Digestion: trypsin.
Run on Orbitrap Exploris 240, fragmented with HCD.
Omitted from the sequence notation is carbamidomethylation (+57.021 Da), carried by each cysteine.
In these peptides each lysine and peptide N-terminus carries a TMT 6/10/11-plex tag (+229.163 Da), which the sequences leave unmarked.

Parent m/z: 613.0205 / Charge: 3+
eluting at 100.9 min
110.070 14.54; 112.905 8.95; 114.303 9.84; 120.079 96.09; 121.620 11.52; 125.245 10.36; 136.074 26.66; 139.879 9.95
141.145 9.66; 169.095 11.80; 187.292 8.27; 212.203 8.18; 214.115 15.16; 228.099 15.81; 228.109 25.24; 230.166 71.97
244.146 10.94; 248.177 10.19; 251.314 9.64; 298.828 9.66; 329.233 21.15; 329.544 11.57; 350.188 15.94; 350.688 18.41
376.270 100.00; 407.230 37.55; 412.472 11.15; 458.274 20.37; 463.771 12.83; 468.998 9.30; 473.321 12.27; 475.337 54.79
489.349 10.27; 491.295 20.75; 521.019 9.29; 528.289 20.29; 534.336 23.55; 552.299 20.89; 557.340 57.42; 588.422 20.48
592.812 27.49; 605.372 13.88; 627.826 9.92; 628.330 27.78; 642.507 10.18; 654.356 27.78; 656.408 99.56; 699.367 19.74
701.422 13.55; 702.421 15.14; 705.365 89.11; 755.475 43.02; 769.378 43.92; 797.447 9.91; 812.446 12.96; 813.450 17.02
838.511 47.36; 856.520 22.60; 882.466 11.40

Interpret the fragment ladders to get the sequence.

Neutral mass 1836.040 Da (precursor m/z 613.0205, 3+).

The y ladder begins at 19.018 (water plus a proton) and is read from the C-terminus:
y1 376.270: +357.252 = K(+229.16)
y2 491.295: +115.025 = D
y3 654.356: +163.061 = Y
y4 769.378: +115.022 = D
y5 882.466: +113.088 = L/I
Whole peptide (MH+) minus the last y ion: 954.58 = residues not identified by this step

Reading from the N-terminal end, the b series starts at a proton (1.007):
b1 329.233: +328.226 = V with the terminal +229.16
b2 458.274: +129.041 = possibly E
b3 557.340: +99.066 = V
b4 656.408: +99.068 = V
b5 755.475: +99.067 = V
b6 856.520: +101.045 = T

The complement of y 882.466 lies 99.07 from b 856.520: V

These singly charged ions give only part of the sequence: V<gap 129.041>VVVTVLDYDK. Read L as L or I.

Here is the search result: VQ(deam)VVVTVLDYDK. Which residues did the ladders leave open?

129.041 = Q(deam) (calculated 129.043)
The whole peptide comes to 1836.065 Da, against 1836.040 measured.

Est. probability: 99%
Assignments:
y1 376.270
b4 656.408
tag ion 230.166
b3 557.340
b6-18 838.511
y4 769.378
b5 755.475
y3 654.356
imm. Y 136.074
b6 856.520
b1 329.233
y2 491.295
b2 458.274
y5 882.466